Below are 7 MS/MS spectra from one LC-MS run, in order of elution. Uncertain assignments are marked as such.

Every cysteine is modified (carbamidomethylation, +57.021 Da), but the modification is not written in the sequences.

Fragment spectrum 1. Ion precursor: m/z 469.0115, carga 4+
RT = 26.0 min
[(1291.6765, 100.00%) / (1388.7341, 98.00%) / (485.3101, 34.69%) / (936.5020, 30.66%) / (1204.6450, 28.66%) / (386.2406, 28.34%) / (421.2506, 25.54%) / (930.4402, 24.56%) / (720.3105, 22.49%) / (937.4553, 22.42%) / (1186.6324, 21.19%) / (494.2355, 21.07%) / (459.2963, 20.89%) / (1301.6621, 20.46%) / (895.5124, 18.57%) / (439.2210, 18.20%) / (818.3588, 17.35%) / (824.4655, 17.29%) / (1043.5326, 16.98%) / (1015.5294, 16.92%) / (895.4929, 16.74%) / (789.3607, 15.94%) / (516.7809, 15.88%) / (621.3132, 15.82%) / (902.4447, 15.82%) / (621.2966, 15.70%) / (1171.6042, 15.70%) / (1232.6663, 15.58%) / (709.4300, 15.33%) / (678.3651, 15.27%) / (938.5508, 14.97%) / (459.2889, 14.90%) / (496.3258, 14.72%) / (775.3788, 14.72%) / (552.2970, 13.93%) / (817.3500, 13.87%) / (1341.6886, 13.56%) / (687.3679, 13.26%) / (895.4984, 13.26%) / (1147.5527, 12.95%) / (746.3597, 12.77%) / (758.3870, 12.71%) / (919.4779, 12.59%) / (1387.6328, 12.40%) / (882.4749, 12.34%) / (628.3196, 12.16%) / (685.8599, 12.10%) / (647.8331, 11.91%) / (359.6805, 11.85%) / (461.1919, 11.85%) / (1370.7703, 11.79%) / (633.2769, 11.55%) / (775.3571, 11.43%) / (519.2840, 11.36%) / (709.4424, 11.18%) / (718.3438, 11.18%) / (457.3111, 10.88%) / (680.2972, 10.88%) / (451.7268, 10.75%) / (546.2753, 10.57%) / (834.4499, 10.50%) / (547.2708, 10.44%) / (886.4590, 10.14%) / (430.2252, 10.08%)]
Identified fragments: y4 at 459.2889; y6 at 709.4300; y7 at 824.4655; y8 at 895.4984; y9++ at 516.7809; y10++ at 552.2970; y11 at 1204.6450; y12 at 1291.6765; y13 at 1388.7341; b4 at 386.2406; b5 at 485.3101; b9++ at 421.2506; b13 at 1301.6621; y9-NH3 at 1015.5294; y11-H2O at 1186.6324; y13-H2O++ at 685.8599; a5 at 457.3111; int(HADH) at 461.1919; int(PSTAH) at 494.2355
Peptide candidates:
1. SKVAVPSTAHADHLIQAK, probability 99%
Modified residues: none
Explained intensity: 44%
Order taken from the database: S1-A4, I15-K18

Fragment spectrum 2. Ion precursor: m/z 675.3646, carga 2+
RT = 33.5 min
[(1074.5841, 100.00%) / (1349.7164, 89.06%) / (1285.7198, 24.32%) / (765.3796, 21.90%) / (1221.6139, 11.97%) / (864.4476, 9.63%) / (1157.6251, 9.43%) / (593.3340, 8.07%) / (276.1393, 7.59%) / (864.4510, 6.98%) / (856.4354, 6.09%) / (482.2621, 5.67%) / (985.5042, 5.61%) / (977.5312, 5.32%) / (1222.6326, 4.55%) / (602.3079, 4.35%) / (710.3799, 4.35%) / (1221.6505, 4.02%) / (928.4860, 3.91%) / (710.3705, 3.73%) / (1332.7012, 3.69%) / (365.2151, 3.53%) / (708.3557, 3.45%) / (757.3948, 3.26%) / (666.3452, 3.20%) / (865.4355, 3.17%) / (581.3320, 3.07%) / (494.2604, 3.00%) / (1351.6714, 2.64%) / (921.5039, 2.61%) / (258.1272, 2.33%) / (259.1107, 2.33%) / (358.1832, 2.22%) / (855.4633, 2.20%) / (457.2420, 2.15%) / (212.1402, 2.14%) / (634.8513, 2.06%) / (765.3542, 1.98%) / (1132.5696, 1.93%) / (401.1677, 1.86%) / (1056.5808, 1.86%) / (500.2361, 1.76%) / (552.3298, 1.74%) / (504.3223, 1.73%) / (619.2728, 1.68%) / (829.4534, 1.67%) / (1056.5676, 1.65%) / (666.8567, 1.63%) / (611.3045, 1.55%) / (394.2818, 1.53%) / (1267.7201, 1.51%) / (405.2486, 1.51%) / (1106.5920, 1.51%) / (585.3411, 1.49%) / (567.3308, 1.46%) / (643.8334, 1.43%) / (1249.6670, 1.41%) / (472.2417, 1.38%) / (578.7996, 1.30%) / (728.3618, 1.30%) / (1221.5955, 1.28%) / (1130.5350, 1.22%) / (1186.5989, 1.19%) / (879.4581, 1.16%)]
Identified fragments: y3 at 365.2151; y4 at 494.2604; y5 at 593.3340; y6 at 708.3557; y7 at 765.3796; y8 at 864.4476; y9 at 977.5312; y10 at 1074.5841; y11 at 1221.6139; b2 at 276.1393; b5 at 585.3411; b7 at 757.3948; b9 at 985.5042; b10 at 1132.5696; b11++ at 602.3079; y10-H2O at 1056.5676; y11-CH4SO at 1157.6251; b2-CH4SO at 212.1402; b2-H2O at 258.1272; b2-NH3 at 259.1107; b5-H2O at 567.3308; b9-CH4SO at 921.5039; precursor at 1349.7164; int(GDVE) at 401.1677; int(PLVGD) at 482.2621; int(PLVGDV) at 581.3320
Peptide candidates:
1. KM[Oxidation]PLVGDVEFAK, probability 99%
Modified residues: oxidation on M2
Explained intensity: 74%
Order taken from the database: none

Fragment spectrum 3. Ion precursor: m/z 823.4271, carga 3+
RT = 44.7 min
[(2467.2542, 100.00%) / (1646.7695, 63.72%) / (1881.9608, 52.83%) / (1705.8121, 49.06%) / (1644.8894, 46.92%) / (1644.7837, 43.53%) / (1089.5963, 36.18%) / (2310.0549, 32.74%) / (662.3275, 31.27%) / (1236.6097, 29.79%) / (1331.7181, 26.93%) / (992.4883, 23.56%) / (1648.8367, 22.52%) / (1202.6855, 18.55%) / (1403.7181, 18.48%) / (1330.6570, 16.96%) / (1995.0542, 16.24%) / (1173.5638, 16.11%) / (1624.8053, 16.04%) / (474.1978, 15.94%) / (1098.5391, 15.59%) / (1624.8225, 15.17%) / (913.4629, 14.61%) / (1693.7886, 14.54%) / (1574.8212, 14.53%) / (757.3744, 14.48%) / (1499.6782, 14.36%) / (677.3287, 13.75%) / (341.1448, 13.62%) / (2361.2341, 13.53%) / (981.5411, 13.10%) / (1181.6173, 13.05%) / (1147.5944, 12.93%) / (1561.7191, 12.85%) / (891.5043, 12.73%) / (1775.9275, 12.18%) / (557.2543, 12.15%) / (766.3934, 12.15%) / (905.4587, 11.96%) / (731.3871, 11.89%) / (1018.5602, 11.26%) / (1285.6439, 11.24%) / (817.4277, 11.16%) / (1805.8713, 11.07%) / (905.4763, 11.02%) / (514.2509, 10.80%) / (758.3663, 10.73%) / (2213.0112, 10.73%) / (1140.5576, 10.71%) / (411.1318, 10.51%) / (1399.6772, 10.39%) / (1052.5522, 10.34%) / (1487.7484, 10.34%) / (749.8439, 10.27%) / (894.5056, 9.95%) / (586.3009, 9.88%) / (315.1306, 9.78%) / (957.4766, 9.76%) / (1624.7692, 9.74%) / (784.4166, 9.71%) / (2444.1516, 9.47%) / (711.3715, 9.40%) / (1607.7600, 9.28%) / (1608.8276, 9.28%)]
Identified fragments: y7 at 894.5056; y8 at 981.5411; y10 at 1181.6173; y14 at 1624.8225; y17 at 1881.9608; y18 at 1995.0542; b4 at 474.1978
Peptide candidates:
1. [Gln->pyro-Glu]-QSFQIGSLNSEIEASSLQQYKK, probability 90%
Modified residues: cyclisation to pyroglutamate on the N-terminus
Explained intensity: 11%
Order taken from the database: Q1-Q4, G6-L8, N9-I12, E13-A14, S16-K22

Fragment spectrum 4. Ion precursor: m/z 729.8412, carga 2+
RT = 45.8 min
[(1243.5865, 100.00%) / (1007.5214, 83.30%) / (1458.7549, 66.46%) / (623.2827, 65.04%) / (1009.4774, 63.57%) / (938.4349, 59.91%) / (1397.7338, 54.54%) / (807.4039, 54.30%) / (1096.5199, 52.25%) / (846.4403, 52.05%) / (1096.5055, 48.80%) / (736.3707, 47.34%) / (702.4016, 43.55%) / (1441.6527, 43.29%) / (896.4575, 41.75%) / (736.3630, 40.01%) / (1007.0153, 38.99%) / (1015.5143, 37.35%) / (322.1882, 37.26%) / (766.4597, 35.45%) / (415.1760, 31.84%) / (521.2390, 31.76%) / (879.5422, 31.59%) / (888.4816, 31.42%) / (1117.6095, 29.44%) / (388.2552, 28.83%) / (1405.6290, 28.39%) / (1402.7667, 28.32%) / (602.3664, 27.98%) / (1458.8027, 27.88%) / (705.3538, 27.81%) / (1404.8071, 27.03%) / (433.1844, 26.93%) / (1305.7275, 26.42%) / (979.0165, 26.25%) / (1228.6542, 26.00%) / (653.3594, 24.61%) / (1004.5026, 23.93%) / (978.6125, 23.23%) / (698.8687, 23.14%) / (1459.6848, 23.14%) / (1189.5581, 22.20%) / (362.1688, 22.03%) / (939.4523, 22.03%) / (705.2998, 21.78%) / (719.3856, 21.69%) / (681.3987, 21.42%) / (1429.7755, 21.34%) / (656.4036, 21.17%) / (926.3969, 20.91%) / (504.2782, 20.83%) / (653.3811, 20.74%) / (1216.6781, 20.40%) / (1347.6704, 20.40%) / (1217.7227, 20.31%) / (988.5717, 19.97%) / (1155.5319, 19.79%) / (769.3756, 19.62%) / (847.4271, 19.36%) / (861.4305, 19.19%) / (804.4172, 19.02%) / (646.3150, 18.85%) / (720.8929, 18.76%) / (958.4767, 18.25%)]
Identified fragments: y2 at 322.1882; y5 at 623.2827; y6 at 736.3630; y7 at 807.4039; y8 at 938.4349; y9 at 1009.4774; y10 at 1096.5055; y11 at 1243.5865; b5 at 521.2390; b7-H2O at 705.2998
Peptide candidates:
1. SQFSAMAIDADFR, probability 99%
Modified residues: none
Explained intensity: 25%
Order taken from the database: S1-Q2, D9-D11, F12-R13

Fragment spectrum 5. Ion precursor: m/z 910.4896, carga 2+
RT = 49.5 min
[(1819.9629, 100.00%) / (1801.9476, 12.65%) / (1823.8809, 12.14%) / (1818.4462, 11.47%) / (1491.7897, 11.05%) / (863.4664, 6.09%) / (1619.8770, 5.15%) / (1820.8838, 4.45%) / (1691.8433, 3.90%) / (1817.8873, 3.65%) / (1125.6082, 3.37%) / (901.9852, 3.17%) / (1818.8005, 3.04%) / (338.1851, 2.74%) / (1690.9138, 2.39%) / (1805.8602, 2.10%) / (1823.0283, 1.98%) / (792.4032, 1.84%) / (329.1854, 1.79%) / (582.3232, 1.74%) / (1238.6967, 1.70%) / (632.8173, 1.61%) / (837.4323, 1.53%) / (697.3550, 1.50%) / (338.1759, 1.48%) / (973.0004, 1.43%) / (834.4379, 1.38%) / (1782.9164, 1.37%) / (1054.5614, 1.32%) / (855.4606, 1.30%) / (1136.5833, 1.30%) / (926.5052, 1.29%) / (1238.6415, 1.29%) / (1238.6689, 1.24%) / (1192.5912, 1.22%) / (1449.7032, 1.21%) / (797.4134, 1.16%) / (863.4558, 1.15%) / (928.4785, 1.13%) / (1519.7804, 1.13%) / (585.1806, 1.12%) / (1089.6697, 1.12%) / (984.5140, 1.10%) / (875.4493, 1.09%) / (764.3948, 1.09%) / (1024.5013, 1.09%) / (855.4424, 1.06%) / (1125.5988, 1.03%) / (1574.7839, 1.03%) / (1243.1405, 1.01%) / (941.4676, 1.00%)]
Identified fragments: y2 at 338.1851; y7 at 863.4664; y10 at 1238.6415; y13 at 1491.7897; y14 at 1619.8770; y15 at 1690.9138; b3 at 329.1854; b6 at 582.3232; b7 at 697.3550; b10 at 1054.5614; y15-NH3++ at 837.4323; precursor-NH3++ at 901.9852; precursor at 1819.9629
Peptide candidates:
1. EAKPGVDFLPLTVDYR, probability 99%
Modified residues: none
Explained intensity: 60%
Order taken from the database: P4-V6, F8-L9, L11-D14, Y15-R16

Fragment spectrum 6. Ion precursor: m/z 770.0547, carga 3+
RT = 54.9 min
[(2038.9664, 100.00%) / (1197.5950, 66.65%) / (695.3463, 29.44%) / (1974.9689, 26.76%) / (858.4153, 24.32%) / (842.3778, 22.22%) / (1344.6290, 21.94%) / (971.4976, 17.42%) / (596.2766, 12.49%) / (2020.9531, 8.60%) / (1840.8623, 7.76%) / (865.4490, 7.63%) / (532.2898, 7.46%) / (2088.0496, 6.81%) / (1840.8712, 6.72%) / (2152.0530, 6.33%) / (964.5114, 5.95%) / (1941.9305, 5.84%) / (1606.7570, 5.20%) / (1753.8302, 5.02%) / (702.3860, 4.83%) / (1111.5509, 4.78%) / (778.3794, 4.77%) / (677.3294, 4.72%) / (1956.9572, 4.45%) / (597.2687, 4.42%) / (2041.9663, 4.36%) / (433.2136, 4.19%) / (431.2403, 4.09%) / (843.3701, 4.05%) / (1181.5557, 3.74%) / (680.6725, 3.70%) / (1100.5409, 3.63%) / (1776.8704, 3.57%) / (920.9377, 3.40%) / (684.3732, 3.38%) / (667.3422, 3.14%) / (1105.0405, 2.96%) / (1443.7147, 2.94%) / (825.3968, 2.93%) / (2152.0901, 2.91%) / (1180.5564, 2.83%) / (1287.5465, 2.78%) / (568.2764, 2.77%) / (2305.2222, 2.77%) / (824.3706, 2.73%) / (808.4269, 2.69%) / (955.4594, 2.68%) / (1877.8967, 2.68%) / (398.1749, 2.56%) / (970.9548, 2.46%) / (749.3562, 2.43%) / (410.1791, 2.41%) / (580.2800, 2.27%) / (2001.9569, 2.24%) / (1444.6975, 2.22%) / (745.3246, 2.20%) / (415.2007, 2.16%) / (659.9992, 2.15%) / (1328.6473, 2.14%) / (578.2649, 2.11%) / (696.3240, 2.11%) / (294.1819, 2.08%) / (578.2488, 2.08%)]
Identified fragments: y2 at 294.1819; y3 at 431.2403; y4 at 532.2898; y5 at 695.3463; y6 at 858.4153; y7 at 971.4976; y8 at 1100.5409; y9 at 1197.5950; y10 at 1344.6290; y11 at 1443.7147; y12 at 1606.7570; y13 at 1753.8302; y14 at 1840.8623; y14++ at 920.9377; y15 at 1941.9305; y16 at 2038.9664; y17 at 2152.0530; y18++ at 1105.0405; b7 at 702.3860; b8 at 865.4490; b9 at 964.5114; b10 at 1111.5509; b15 at 1776.8704; b16 at 1877.8967; y9-NH3 at 1180.5564; y16-CH4SO at 1974.9689; y16-H2O at 2020.9531; y17-CH4SO at 2088.0496; b7-H2O at 684.3732; int(SFY) at 398.1749; int(PTSFY) at 596.2766; y9-NH3 13C at 1181.5557
Peptide candidates:
1. VGLPTSFYVM[Oxidation]PELYYTHFK, probability 99%
Modified residues: oxidation on M10
Explained intensity: 78%
Order taken from the database: F18-K19

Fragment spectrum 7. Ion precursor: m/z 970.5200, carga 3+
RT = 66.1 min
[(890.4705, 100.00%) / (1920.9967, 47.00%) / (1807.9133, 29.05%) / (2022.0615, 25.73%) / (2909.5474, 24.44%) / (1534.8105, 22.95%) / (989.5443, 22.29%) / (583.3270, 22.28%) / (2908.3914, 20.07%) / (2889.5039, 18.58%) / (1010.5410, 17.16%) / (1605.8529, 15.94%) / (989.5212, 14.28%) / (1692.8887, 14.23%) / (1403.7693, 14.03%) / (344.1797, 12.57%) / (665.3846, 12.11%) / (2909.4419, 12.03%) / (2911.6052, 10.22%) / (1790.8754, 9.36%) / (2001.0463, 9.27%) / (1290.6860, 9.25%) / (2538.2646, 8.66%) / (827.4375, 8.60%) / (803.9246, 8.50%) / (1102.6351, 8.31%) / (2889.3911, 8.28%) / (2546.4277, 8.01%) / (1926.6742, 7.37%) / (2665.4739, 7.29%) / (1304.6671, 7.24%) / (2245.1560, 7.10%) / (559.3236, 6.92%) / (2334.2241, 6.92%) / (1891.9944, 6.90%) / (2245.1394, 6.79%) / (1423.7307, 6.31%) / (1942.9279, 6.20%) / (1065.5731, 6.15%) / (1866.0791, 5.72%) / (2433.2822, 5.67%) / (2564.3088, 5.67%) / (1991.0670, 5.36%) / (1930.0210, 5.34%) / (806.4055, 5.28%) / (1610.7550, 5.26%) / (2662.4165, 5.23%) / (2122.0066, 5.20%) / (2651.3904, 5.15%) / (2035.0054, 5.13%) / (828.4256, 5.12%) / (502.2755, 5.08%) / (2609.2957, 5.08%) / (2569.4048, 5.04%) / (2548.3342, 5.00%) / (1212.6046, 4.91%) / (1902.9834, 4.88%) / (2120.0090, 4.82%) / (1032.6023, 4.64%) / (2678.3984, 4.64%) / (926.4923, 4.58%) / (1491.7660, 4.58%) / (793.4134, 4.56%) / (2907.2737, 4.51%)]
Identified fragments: y5 at 559.3236; y7 at 793.4134; y8 at 890.4705; y9 at 989.5443; y10 at 1102.6351; y12 at 1304.6671; b12 at 1290.6860; b13 at 1403.7693; b14 at 1534.8105; b15 at 1605.8529; b16 at 1692.8887; b17 at 1807.9133; b18 at 1920.9967; b19++ at 1010.5410; y19-H2O at 2001.0463; b17-NH3 at 1790.8754; b18-H2O at 1902.9834; b22-NH3 at 2334.2241; precursor at 2909.5474
Peptide candidates:
1. VM[Oxidation]HIALPIGNDLLMASDIVPSFGQNLK, probability 50%
2. VMHIALPIGNDLLM[Oxidation]ASDIVPSFGQNLK, probability 35%
Same sequence; the site is what is uncertain.

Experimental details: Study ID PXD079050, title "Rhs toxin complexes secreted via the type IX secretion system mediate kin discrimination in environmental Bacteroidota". The sample material stems from Chryseobacterium nematophagum. Sample conditions: material: culture supernatant (secreted proteins); time: overnight culture; extract: TCA precipitation. enzyme=trypsin. For these measurements the instrument was timsTOF HT.